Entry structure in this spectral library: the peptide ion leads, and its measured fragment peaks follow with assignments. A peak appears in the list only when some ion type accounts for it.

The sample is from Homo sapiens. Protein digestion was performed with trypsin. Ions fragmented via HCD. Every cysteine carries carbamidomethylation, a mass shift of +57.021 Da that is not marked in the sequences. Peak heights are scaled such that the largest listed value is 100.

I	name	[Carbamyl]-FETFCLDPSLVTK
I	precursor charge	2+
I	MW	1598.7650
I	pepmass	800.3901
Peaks
m=120.081 i=27 immonium F
m=129.102 i=14 y1-H2O
m=130.086 i=8 y1-NH3
m=133.043 i=12 immonium C(cam)
m=147.113 i=17 y1
m=163.087 i=39 a1
m=167.081 i=6 PS-H2O internal
m=185.092 i=12 PS internal
m=191.081 i=41 b1
m=201.123 i=6 SL internal
m=221.128 i=14 TF-CO internal
m=230.149 i=6 y2-H2O
m=246.127 i=9 CL-CO internal
m=248.160 i=23 y2
m=249.123 i=11 TF internal
m=274.121 i=6 CL internal
m=298.176 i=22 PSL internal
m=320.124 i=27 b2
m=347.229 i=18 y3
m=360.155 i=28 ETF-H2O internal
m=378.165 i=7 ETF internal
m=389.149 i=17 CLD internal
m=397.244 i=18 PSLV internal
m=403.160 i=39 b3-H2O
m=409.153 i=6 TFC internal
m=421.171 i=19 b3
m=460.312 i=9 y4
m=498.291 i=6 PSLVT internal
m=536.216 i=8 FCLD internal
m=550.229 i=21 b4-H2O
m=626.390 i=12 y6-H2O
m=644.397 i=100 y6
m=759.421 i=25 y7
m=872.510 i=15 y8
m=1014.535 i=6 y9-H2O
m=1032.537 i=31 y9
m=1179.608 i=7 y10
m=1280.656 i=7 y11
END
Confidence: almost certain, 99%

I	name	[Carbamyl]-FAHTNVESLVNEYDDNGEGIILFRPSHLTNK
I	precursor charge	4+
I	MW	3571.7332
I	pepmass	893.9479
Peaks
m=136.076 i=38 immonium Y
m=214.119 i=21 NV internal
m=216.098 i=22 TN internal
m=226.082 i=21 NE-H2O internal
m=244.093 i=39 NE internal
m=261.155 i=20 y2
m=343.160 i=14 NVE internal
m=362.203 i=31 y3
m=399.177 i=25 b3
m=421.693 i=11 b7++
m=456.203 i=26 b8-H2O++
m=465.207 i=18 b8++
m=475.289 i=18 y4
m=500.224 i=22 b4
m=512.745 i=15 b9-H2O++
m=614.268 i=40 b5
m=663.389 i=12 y11++
m=685.340 i=12 a6
m=692.829 i=14 b12++
m=713.336 i=85 b6
m=748.441 i=27 y13++
m=796.432 i=18 y7
m=841.475 i=17 y15++
m=841.975 i=20 y15++ 13C
m=842.379 i=59 b7
m=889.986 i=11 y16-NH3++
m=898.494 i=26 y16++
m=898.995 i=34 y16++ 13C
m=911.400 i=100 b8-H2O
m=929.411 i=74 b8
m=952.529 i=21 y8
m=956.006 i=26 y17++
m=956.508 i=42 y17++ 13C
m=1004.518 i=10 y18-H2O++
m=1013.521 i=51 y18++
m=1024.483 i=68 b9-H2O
m=1042.496 i=36 b9
m=1095.048 i=42 y19++
m=1099.599 i=28 y9
m=1141.563 i=21 b10
m=1208.091 i=17 y21-NH3++
m=1212.684 i=31 y10
m=1216.600 i=20 y21++
m=1325.766 i=45 y11
m=1495.877 i=23 y13
END
Confidence: highly likely, 90%

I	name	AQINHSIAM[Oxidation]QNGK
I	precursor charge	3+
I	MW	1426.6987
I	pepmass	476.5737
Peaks
m=129.102 i=94 y1-H2O
m=130.086 i=34 y1-NH3
m=147.113 i=36 y1
m=183.077 i=90 b2-NH3
m=200.103 i=100 b2
m=204.134 i=67 y2
m=318.178 i=53 y3
m=365.194 i=32 INH internal
m=428.225 i=25 y4-H2O
m=429.210 i=35 y4-NH3
m=446.236 i=31 y4
m=452.228 i=21 INHS internal
m=469.248 i=32 y9-CH4SO++
m=501.246 i=28 y9++
m=529.274 i=39 y5-CH4SO
m=558.268 i=23 y10++
m=593.273 i=15 y5
m=600.310 i=68 y6-CH4SO
m=647.283 i=28 y6-NH3
m=664.307 i=66 y6
m=713.392 i=28 y7-CH4SO
m=777.396 i=27 y7
m=800.427 i=24 y8-CH4SO
m=864.427 i=44 y8
END
Confidence: almost certain, 99%

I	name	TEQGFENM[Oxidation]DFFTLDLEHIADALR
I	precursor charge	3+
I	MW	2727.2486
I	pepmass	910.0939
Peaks
m=120.081 i=66 immonium F
m=175.119 i=32 y1
m=177.103 i=21 GF-CO internal
m=186.088 i=23 QG internal
m=203.103 i=76 a2
m=205.098 i=8 GF internal
m=213.087 i=9 b2-H2O
m=231.098 i=55 b2
m=240.098 i=16 EQ-H2O internal
m=258.109 i=10 EQ internal
m=262.086 i=15 NM[Oxidation] internal
m=263.070 i=10 M[Oxidation]D internal
m=277.119 i=16 FE internal
m=288.204 i=11 y2
m=330.167 i=12 TLD internal
m=333.158 i=17 QGF internal
m=341.145 i=10 b3-H2O
m=359.156 i=12 b3
m=359.241 i=100 y3
m=377.113 i=23 NM[Oxidation]D internal
m=398.227 i=19 y7++
m=410.138 i=12 M[Oxidation]DF internal
m=416.175 i=18 b4
m=474.268 i=21 y4
m=519.289 i=9 y9++
m=524.181 i=10 NM[Oxidation]DF internal
m=545.305 i=99 y5
m=576.804 i=8 y10++
m=633.346 i=11 y11++
m=658.389 i=73 y6
m=683.871 i=23 y12++
m=757.405 i=19 y13++
m=795.448 i=94 y7
m=830.939 i=15 y14++
m=831.441 i=19 y14++ 13C
m=924.491 i=57 y8
m=1037.575 i=65 y9
m=1152.601 i=80 y10
m=1265.685 i=51 y11
m=1366.733 i=69 y12
m=1367.735 i=74 y12 13C
m=1513.801 i=48 y13
m=1514.805 i=50 y13 13C
m=1660.869 i=20 y14
m=1661.871 i=25 y14 13C
END
Confidence: almost certain, 99%